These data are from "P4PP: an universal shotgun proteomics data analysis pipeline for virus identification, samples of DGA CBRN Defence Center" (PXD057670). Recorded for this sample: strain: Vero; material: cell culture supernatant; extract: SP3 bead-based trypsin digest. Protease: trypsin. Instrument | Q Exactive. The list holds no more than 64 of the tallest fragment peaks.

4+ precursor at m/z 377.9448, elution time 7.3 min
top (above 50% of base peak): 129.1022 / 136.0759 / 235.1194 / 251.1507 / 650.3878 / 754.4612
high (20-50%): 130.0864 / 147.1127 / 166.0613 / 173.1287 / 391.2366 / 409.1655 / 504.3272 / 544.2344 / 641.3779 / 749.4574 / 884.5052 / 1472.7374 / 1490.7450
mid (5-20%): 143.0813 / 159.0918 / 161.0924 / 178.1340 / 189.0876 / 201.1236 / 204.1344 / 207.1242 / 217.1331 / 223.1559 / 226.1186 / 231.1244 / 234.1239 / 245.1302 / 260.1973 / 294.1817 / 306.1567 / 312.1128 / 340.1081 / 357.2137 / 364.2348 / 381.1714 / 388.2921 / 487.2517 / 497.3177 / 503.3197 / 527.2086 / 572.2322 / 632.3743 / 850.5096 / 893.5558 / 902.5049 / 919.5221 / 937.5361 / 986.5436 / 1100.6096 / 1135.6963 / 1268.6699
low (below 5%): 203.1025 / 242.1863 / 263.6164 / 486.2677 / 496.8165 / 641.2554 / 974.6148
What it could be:
  PHACYSTVFDKLK (secure)
PTMs: none | Molecular formula: C69H105N17O19S | Calculated monoisotopic mass: 1507.7493 Da | Precursor error: +0.5 ppm | Matched intensity: 48% | Bonds covered: 11 of 12 | Protein match: Albumin (ALB, P02769) | Cleavage: one end was not made by the enzyme | Residues whose order the peaks leave open: P1-H2
Labelled peaks:
129.10 → y1-H2O
130.09 → y1-NH3
136.08 → Y immonium
147.11 → y1
207.12 → a2
235.12 → b2
242.19 → y2-H2O
260.20 → y2
306.16 → b3
312.11 → int. HAC
357.21 → int. DKL
381.17 → a4
388.29 → y3
409.17 → b4
503.32 → y4
544.23 → a5
572.23 → b5
632.37 → y5-H2O
641.26 → b6-H2O
650.39 → y5
749.46 → y6
850.51 → y7
919.52 → y8-H2O
937.54 → y8
1100.61 → y9